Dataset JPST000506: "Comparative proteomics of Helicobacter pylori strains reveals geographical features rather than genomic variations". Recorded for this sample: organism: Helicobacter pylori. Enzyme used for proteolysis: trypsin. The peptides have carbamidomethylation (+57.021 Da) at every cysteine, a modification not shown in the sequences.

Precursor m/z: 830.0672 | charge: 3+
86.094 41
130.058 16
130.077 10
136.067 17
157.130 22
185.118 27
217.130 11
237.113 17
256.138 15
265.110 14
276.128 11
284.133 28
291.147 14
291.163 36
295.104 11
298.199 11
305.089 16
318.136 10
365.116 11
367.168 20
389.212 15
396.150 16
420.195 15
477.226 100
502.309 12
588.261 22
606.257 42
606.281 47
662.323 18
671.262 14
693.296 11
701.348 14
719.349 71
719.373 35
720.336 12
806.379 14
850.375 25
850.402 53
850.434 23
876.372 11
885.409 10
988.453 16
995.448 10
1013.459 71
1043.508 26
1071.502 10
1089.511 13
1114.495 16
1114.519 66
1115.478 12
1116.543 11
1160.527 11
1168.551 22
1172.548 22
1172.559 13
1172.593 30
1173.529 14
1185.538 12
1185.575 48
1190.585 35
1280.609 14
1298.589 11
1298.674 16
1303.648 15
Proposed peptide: ALIGFCGSPWTLATYMIEGEGSK
How sure: 99%
Other contenders: none in contention
Chemical formula: C112H170N26O34S2
Explained intensity: 51%
Bonds covered: 13 of 22
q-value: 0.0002
Source protein: Uroporphyrinogen decarboxylase (hemE, O25325)
Position in protein: 133-155
Organism: Helicobacter pylori
Explained peaks:
86.094 41 immonium L/I
130.058 16 ?
130.077 10 ?
136.067 17 ?
157.130 22 a2
185.118 27 ?
217.130 11 ?
237.113 17 ?
256.138 15 ?
265.110 14 ?
276.128 11 ?
284.133 28 ?
291.147 14 ?
291.163 36 y3
295.104 11 ?
298.199 11 ?
305.089 16 internal CGS
318.136 10 ?
365.116 11 ?
367.168 20 ?
389.212 15 ?
396.150 16 ?
420.195 15 ?
477.226 100 y5
502.309 12 b5
588.261 22 y6-H2O
606.257 42 ?
606.281 47 y6
662.323 18 b6
671.262 14 ?
693.296 11 ?
701.348 14 b7-H2O
719.349 71 b7
719.373 35 ?
720.336 12 ?
806.379 14 b8
850.375 25 ?
850.402 53 y8
850.434 23 ?
876.372 11 ?
885.409 10 y16++
988.453 16 ?
995.448 10 y9-H2O
1013.459 71 y9
1043.508 26 ?
1071.502 10 b10-H2O
1089.511 13 b10
1114.495 16 ?
1114.519 66 y10
1115.478 12 ?
1116.543 11 ?
1160.527 11 ?
1168.551 22 ?
1172.548 22 ?
1172.559 13 b11-H2O
1172.593 30 ?
1173.529 14 ?
1185.538 12 y11
1185.575 48 ?
1190.585 35 b11
1280.609 14 y12-H2O
1298.589 11 ?
1298.674 16 ?
1303.648 15 b12